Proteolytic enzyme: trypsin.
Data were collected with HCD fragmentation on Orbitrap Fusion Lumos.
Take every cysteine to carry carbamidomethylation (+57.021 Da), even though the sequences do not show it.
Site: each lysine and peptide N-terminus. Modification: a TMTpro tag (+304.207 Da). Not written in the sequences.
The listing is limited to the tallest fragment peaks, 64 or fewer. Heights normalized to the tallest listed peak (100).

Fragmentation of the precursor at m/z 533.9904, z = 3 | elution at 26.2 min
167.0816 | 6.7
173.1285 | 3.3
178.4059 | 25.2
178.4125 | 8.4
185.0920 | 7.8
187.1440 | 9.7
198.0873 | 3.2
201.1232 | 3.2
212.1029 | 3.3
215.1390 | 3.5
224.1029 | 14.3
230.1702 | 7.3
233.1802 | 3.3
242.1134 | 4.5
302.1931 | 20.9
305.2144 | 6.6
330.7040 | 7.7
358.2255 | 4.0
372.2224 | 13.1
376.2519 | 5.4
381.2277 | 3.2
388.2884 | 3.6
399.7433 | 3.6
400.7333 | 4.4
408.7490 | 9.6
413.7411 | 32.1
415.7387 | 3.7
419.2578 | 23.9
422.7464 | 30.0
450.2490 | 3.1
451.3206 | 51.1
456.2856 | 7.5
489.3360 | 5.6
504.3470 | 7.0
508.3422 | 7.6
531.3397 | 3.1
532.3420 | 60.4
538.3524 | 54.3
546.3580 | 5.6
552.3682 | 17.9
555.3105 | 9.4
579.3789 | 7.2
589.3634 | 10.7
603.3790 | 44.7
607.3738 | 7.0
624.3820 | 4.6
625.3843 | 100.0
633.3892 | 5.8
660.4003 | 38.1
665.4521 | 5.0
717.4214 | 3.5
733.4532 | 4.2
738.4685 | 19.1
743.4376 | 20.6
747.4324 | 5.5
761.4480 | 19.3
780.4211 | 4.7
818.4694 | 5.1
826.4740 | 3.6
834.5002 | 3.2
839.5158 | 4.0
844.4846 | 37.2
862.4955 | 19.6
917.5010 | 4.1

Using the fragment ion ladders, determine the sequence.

The precursor has m/z 533.9904 and charge 3+, which gives a neutral mass of 1598.949 Da.

y series, read from the C-terminus, starting from water plus a proton (19.018):
y1 451.3206: +432.3028 = K(+304.21)
y2 538.3524: +87.0318 = S
y3 625.3843: +87.0319 = S
y4 738.4685: +113.0842 = L/I
y5 839.5158: +101.0473 = T
Interval from the last y ion to the full peptide (MH+): 760.44 = unidentified residues

From a start of one proton (1.007), the b ions read from the N-terminal end:
b1 419.2578: +418.2505 = N with the terminal +304.21
b2 532.3420: +113.0842 = L/I
b3 603.3790: +71.0370 = A
b4 660.4003: +57.0213 = G
b5 761.4480: +101.0477 = T
b6 862.4955: +101.0475 = T

Peptide: NIAGTTLSSK | calculated mass: 1598.949 Da. Telling L from I takes more than these masses.

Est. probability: 99%
Peak labels: y3 (625.3843) | b2 (532.3420) | y2 (538.3524) | y1 (451.3206) | b3 (603.3790) | b4 (660.4003) | b6-H2O (844.4846) | b1 (419.2578) | b5-H2O (743.4376) | b6 (862.4955) | b5 (761.4480) | y4 (738.4685) | int TL-CO (187.1440) | a2 (504.3470) | y3-H2O (607.3738) | whole tag (305.2144) | a5 (733.4532) | y5 (839.5158) | int TL (215.1390) | int LS-CO (173.1285) | int LS (201.1232) | a6 (834.5002)